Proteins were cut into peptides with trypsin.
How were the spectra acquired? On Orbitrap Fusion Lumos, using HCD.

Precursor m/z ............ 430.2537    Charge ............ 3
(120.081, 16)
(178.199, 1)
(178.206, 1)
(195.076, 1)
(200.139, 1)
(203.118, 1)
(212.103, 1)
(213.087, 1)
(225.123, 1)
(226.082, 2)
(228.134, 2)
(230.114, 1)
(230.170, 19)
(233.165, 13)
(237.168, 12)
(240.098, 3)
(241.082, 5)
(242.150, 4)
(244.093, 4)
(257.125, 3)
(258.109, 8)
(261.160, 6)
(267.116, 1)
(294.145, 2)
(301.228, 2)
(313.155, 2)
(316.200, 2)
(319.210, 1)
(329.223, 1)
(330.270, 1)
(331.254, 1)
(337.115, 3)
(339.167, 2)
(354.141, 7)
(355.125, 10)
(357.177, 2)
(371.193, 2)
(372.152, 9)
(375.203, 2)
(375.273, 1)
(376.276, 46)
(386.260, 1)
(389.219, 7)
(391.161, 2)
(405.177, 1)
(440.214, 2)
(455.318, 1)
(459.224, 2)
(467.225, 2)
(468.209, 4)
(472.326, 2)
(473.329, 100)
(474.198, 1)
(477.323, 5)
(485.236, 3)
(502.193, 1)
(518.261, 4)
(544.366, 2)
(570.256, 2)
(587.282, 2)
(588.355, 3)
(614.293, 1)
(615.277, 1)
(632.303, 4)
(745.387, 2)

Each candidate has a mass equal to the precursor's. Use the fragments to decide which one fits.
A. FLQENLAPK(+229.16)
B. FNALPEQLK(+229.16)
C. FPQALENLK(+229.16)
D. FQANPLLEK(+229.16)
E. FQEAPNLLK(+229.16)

Chosen: A (FLQENLAPK(+229.16)).

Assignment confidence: confident
Peaks accounted for: 120.081 immonium F | 200.139 int. NL-CO | 226.082 int. EN-H2O | 228.134 int. NL | 230.114 int. QE-CO | 230.170 cleaved tag | 233.165 a2 | 237.168 y2++ | 240.098 int. QE-H2O | 242.150 int. LQ | 244.093 int. EN | 258.109 int. QE | 261.160 b2 | 339.167 int. ENL-H2O | 354.141 int. QEN-H2O | 357.177 int. ENL | 371.193 int. LQE | 372.152 int. QEN | 376.276 y1 | 389.219 b3 | 455.318 y2-H2O | 473.329 y2 | 485.236 int. LQEN | 518.261 b4 | 544.366 y3 | 614.293 b5-H2O | 615.277 b5-NH3 | 632.303 b5 | 745.387 b6